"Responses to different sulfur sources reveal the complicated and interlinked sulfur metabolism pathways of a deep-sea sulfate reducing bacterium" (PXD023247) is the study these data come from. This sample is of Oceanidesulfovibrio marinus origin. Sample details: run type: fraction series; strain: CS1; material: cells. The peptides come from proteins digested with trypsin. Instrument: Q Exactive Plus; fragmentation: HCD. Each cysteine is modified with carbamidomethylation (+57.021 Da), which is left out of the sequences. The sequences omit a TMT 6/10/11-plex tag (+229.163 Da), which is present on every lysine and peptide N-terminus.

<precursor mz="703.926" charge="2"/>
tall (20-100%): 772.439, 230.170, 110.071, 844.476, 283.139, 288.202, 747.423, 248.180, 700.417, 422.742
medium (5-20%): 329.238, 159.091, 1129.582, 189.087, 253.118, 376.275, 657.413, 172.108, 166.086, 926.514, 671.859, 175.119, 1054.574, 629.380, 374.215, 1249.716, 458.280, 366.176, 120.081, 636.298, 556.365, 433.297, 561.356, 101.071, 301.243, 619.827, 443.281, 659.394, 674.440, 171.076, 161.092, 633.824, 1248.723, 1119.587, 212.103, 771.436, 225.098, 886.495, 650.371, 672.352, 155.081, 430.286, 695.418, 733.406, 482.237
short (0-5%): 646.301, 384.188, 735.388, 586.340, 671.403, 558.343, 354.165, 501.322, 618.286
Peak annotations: {"y1 +K": 376.275, "y2 +G": 433.297, "y3 +Q": 561.356, "y4 +L": 674.440, "b1 +V": 329.238, "b2 +E": 458.280, "b3 +Q": 586.340, "b4 +F": 733.406, "y4-17": 657.413, "a1": 301.243, "a2": 430.286, "a3": 558.343, "imm(Q)": 101.071, "imm(F)": 120.081, "tag ion": 230.170}
Top candidate: VEQFLQGK 90%
Elemental formula: C59[13C]8H109N13[15N]2O17; Cleavages seen: 7 of 7; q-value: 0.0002; Observed mass: 1405.837 Da; Order not fixed by the main ion series: none